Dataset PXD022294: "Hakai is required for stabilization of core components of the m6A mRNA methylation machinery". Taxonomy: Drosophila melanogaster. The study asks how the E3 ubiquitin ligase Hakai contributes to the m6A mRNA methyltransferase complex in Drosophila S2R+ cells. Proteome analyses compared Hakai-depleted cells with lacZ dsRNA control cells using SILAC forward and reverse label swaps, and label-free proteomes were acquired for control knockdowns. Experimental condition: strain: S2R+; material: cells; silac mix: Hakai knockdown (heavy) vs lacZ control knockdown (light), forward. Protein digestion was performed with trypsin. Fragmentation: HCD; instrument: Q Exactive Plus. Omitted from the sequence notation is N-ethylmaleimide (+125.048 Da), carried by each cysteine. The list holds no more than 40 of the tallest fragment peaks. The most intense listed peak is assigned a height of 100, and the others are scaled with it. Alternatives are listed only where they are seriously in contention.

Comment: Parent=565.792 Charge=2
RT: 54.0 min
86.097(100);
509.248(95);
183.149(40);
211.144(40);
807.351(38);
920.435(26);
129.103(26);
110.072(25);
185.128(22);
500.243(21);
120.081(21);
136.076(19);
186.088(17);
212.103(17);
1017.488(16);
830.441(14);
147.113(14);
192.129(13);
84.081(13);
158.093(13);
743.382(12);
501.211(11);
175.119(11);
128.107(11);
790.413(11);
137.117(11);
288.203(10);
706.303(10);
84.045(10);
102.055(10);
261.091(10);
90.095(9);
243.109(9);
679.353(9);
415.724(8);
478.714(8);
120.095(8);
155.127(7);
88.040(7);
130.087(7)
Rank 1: IPLTQDYDR(+10.01)
Assignment confidence: almost certain
Modifications: a heavy SILAC label on R9; Intensity explained: 57%; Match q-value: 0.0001; Protein match: GTPase-GDP dissociation stimulator vimar (vimar, A1Z6S7); Protein positions: 502-510; Organism: Drosophila melanogaster; Precursor neutral mass: 1129.569 Da; Order not fixed by the main ion series: Q5-D8
What each peak is: y1 (185.128); y5 (706.303); y6 (807.351); y7 (920.435); y8 (1017.488); y8^2+ (509.248); b2 (211.144); y8-H2O^2+ (500.243); a2 (183.149); imm Q-NH3 (84.045); imm L/I (86.097); imm D (88.040); imm Y (136.076)